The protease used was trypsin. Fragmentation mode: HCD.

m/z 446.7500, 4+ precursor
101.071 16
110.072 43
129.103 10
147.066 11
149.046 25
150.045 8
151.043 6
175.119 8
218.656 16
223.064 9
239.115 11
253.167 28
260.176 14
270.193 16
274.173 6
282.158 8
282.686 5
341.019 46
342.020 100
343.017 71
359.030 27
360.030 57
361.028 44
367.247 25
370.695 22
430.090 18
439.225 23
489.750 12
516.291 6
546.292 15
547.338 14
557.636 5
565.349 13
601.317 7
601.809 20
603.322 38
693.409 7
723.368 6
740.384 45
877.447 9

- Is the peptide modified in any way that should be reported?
  None to report.

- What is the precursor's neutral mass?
  First m/z − 1.00728, then × 4: 1782.971 Da.

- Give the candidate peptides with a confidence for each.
  IRPPTQLTHHSNNLR (near certain)

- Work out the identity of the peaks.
  y6	740.384
imm(H)	110.072
y5	603.322
b2-NH3	253.167
b3	367.247
y7^2	439.225
y6^2	370.695
y10-NH3^2	601.809
b2	270.193
imm(Q)	101.071
y9^2	546.292
b5-H2O	547.338
b5	565.349
y8^2	489.750
int TH	239.115
y7	877.447
y1	175.119
b6	693.409
y10-H2O^2	601.317
y4	516.291
b5-H2O^2	274.173
y14^3	557.636

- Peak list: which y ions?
  y1, y4, y5, y6, y7, y8, y9 and y14.

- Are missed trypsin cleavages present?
  Missed sites: 0.

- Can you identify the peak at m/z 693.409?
  m/z 693.409 is due to b6, that is, the first 6 residues (IRPPTQ), charge 1+.

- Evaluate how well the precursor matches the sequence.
  The error is +6.0 ppm relative to the theoretical m/z of 446.7473.